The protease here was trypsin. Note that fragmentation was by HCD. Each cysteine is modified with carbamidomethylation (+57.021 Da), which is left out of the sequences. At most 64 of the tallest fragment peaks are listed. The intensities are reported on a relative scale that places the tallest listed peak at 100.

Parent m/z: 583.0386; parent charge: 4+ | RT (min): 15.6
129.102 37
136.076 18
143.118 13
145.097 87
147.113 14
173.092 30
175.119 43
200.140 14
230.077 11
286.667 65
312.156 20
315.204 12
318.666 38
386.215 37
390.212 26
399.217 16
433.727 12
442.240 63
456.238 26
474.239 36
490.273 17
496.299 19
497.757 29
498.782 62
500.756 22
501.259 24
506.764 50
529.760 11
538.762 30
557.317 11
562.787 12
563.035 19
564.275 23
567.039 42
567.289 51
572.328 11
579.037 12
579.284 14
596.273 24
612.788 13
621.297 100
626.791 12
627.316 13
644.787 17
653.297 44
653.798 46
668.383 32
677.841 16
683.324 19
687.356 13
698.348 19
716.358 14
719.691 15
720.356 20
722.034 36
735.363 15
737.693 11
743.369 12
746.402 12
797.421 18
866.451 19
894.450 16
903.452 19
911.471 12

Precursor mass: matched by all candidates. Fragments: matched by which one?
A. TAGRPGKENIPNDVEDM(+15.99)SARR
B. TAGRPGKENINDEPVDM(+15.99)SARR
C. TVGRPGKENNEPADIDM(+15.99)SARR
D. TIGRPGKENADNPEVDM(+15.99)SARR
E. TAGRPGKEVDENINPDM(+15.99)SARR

Answer B: TAGRPGKENINDEPVDM(+15.99)SARR.

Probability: 99%
Peak assignments:
ion	m/z
y11-CH4SO++	621.297
a2+	145.097
y5-CH4SO++	286.667
y8-CH4SO++	442.240
prec-CH4SO++++ isotope	567.289
y9-CH4SO++	506.764
y11++ isotope	653.798
y11++	653.297
y1+	175.119
prec-CH4SO++++	567.039
y5++	318.666
b4+	386.215
y8++	474.239
b7+	668.383
b2+	173.092
y9++	538.762
b8-H2O++	390.212
b9++	456.238
y10++	596.273
y10-CH4SO++	564.275
internal-PVD	312.156
b13-NH3++	683.324
b8+	797.421
y11-NH3++	644.787
b9-NH3+	894.450
b8++	399.217
y19+++	719.691
b12++	627.316
y6-CH4SO+	687.356
b9+	911.471
y20+++	743.369
y9-H2O++	529.760
y5-CH4SO+	572.328